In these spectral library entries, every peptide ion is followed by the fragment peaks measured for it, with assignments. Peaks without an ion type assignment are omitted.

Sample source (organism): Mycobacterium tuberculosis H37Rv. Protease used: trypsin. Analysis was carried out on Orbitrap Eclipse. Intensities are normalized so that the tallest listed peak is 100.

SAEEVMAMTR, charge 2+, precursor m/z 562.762
<pre>
131.081 = 38 <a2>
159.076 = 31 <b2>
175.119 = 16 <y1>
259.093 = 20 <int EE>
276.168 = 8 <y2>
288.120 = 19 <b3>
407.209 = 19 <y3>
417.163 = 15 <b4>
478.246 = 46 <y4>
553.759 = 7 <precursor-H2O^2+>
609.286 = 100 <y5>
708.356 = 66 <y6>
837.398 = 56 <y7>
948.426 = 10 <y8-H2O>
966.441 = 37 <y8>
</pre>
Estimated probability: 0.90

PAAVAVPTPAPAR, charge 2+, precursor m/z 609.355
<pre>
169.097 = 14 <b2>
175.119 = 30 <y1>
240.134 = 28 <b3>
311.209 = 14 <a4>
339.203 = 17 <b4>
410.241 = 39 <b5>
709.402 = 100 <y7>
808.469 = 19 <y8>
879.508 = 33 <y9>
</pre>
Estimated probability: 0.99